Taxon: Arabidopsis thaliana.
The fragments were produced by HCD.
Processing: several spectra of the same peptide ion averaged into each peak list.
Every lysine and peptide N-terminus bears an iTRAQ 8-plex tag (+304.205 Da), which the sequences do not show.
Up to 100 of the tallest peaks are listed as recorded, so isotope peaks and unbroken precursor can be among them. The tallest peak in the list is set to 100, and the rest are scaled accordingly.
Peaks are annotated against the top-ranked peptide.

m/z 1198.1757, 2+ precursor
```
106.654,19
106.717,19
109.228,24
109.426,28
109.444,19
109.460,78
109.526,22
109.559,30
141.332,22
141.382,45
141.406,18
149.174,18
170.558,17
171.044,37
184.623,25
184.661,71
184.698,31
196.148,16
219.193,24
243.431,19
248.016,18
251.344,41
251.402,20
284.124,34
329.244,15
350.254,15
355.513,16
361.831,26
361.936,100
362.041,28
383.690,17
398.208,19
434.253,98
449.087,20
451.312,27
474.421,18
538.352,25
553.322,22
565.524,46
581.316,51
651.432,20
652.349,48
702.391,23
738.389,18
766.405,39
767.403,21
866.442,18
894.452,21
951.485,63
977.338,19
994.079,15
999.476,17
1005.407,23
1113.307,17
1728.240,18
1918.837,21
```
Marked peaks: y1 +K (451.31), y2 +S (538.35), y3 +I (651.43), b1 +E (434.25), b2 +F (581.32), b3 +A (652.35), b4 +N (766.41), b5 +Q (894.45), b6 +G (951.49), a2 (553.32), int. PGE (284.12), b4 iso1 (767.40)
Likeliest peptide: EFANQGVQPGELAVISK 99%
PTMs: only the fixed ones; Calculated mass: 2394.3368 Da; Source protein: Monodehydroascorbate reductase 1, peroxisomal (MDAR1, Q9LFA3)